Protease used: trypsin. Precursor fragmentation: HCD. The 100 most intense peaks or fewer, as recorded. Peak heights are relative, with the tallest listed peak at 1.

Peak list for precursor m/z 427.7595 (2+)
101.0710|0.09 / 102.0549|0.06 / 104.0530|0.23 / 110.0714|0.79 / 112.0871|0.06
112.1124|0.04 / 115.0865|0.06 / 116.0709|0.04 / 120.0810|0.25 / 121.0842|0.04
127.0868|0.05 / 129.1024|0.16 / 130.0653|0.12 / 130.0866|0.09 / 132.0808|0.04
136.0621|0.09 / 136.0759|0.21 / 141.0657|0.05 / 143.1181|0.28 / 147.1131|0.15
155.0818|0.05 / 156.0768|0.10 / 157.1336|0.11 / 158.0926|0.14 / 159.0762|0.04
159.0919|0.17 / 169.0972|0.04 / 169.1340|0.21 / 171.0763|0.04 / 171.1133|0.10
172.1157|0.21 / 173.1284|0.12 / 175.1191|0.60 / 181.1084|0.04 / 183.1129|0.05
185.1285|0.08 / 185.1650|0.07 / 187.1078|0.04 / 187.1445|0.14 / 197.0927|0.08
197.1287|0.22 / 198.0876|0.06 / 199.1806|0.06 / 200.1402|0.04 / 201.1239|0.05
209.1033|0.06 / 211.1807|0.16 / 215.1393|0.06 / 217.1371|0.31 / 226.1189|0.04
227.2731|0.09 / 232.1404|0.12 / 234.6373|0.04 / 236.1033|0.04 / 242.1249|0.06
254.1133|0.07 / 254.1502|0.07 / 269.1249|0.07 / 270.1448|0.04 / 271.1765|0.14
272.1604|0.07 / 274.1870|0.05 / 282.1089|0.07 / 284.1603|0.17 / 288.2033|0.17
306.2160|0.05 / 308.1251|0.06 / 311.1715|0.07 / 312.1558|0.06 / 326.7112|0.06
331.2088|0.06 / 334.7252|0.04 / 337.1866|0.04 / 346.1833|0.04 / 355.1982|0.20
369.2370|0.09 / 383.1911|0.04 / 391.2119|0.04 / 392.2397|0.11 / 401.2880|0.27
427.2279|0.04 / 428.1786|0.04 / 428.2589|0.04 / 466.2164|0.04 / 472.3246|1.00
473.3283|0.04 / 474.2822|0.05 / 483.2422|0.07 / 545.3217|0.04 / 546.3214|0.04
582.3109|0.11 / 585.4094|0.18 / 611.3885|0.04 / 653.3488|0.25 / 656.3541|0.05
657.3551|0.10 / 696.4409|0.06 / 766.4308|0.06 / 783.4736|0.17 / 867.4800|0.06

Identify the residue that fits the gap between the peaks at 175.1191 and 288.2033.
Between the peaks lies a gap of 113.0842, matching leucine or isoleucine (L/I), for which the residue mass is 113.0841.

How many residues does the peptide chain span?
Residues: 8.

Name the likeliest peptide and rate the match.
1. ADT[Dehydrated]LAILR, 85%
2. AD[Dehydrated]TLAILR, 5%

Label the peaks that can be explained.
Imm-R-NH3 (112.09) | y1-NH3 (158.09) | a2 (159.08) | y1 (175.12) | y2-NH3 (271.18) | y2 (288.20) | int. DT[Dehydrated]L (312.16) | y6++ (334.73) | a4 (355.20) | b4 (383.19) | y7++ (392.24) | y3 (401.29) | y4 (472.32) | y4 M+1 (473.33) | y5 (585.41) | y7 (783.47)